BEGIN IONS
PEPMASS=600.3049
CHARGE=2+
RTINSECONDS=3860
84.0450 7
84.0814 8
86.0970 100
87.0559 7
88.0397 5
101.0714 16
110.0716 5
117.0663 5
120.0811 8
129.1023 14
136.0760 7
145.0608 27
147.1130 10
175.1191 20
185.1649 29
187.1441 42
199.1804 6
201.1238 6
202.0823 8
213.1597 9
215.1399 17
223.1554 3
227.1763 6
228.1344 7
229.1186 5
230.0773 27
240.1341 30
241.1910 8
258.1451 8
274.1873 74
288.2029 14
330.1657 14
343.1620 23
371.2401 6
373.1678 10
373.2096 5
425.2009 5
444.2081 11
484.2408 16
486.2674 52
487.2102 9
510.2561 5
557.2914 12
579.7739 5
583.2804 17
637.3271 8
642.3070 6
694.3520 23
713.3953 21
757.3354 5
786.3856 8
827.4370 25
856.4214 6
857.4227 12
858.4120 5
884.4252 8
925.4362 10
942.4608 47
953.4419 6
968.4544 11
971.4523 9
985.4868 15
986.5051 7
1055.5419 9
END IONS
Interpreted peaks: {"y1": 175.1191, "y2": 274.1873, "y4": 486.2674, "y6": 713.3953, "y7": 827.4370, "y8": 942.4608, "y9": 1055.5419, "b1": 145.0608, "b2": 258.1451, "b3": 373.1678, "b4": 487.2102, "y8-17": 925.4362, "b2-18": 240.1341, "a1": 117.0663, "int. LD-28": 201.1238, "int. DN-28": 202.0823, "int. NL": 228.1344, "int. LD": 229.1186, "int. DN": 230.0773, "int. LDN": 343.1620, "imm L/I": 86.0970, "imm N": 87.0559, "imm D": 88.0397}
Ranking: {"[Carbamyl]-TLDNLNPDVR": "99%"}
Modified residues: carbamylation on the N-terminus
Formula: C49H82N16O19
Protein: Transcription initiation factor TFIID subunit 2 (TAF2, Q6P1X5)
Organism: Homo sapiens
Precursor neutral mass: 1198.595 Da
Residues whose order the peaks leave open: L5-N6, P7-D8

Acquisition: The origin of the sample is Homo sapiens. Conditions of this sample: strain: U2OS; treatment: untreated; time: 0 h; extract: His10-SUMO-2 conjugate purification (denaturing). Cleaved with trypsin. The experiment used HCD for fragmentation.